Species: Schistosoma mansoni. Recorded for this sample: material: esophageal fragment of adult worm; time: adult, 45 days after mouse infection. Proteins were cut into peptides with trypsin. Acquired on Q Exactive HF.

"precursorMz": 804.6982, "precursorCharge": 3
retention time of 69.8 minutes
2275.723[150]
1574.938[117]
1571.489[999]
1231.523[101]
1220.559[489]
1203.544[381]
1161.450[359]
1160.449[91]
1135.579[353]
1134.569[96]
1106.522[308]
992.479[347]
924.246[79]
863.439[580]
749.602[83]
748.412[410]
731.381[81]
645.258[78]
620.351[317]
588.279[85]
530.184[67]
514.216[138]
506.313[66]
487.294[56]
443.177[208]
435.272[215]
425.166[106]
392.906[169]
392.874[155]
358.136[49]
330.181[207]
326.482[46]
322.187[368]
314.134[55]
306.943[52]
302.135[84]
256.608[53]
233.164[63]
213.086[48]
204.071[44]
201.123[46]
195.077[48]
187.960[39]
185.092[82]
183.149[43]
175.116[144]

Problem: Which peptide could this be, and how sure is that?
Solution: ETTEAMDIMGINNEDQNAIFR
Est. probability: 0.99

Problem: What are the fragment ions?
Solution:
| m/z | ion |
|---|---|
| 175.116 | y1 |
| 213.086 | b2-H2O |
| 302.135 | internal TEA |
| 314.134 | b3-H2O |
| 322.187 | y2 |
| 358.136 | internal NNE |
| 435.272 | y3 |
| 443.177 | b4-H2O |
| 506.313 | y4 |
| 514.216 | b5-H2O |
| 620.351 | y5 |
| 645.258 | b6-H2O |
| 731.381 | y6-NH3 |
| 748.412 | y6 |
| 863.439 | y7 |
| 992.479 | y8 |
| 1106.522 | y9 |
| 1203.544 | y10-NH3 |
| 1220.559 | y10 |

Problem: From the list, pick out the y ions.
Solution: y1, y2, y3, y4, y5, y6, y7, y8, y9 and y10.

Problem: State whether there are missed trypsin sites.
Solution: Missed sites: 0.